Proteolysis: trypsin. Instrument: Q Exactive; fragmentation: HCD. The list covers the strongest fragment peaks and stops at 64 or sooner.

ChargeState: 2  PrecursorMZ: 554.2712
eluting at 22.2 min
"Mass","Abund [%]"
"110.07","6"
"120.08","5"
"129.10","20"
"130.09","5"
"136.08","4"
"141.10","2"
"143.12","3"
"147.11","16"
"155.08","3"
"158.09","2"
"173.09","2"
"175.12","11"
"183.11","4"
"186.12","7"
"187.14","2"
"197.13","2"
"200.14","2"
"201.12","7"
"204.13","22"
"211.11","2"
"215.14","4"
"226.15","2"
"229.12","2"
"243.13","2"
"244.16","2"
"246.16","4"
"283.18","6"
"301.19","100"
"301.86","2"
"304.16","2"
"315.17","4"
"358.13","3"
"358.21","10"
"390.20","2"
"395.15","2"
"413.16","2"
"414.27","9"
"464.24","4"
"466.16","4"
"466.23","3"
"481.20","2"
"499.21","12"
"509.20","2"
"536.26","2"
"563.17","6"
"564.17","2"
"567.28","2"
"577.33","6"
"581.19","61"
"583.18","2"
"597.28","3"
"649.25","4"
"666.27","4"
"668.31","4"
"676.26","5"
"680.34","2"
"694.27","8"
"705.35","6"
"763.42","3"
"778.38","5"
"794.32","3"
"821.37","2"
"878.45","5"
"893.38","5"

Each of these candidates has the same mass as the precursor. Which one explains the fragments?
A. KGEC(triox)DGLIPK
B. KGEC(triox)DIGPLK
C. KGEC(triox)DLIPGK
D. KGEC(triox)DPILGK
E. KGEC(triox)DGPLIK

Option C: KGEC(triox)DLIPGK. Match counts for b and y ions: 6 for A, 7 for B, 9 for C, 6 for D and 5 for E.

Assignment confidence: 0.90
Matched peaks:
129.10 y1-H2O
130.09 y1-NH3
147.11 y1
155.08 int PG
186.12 b2
201.12 int DL-CO
204.13 y2
229.12 int DL
283.18 y3-H2O
301.19 y3
315.17 b3
414.27 y4
466.16 b4
563.17 b5-H2O
581.19 b5
666.27 a6
676.26 b6-H2O
694.27 b6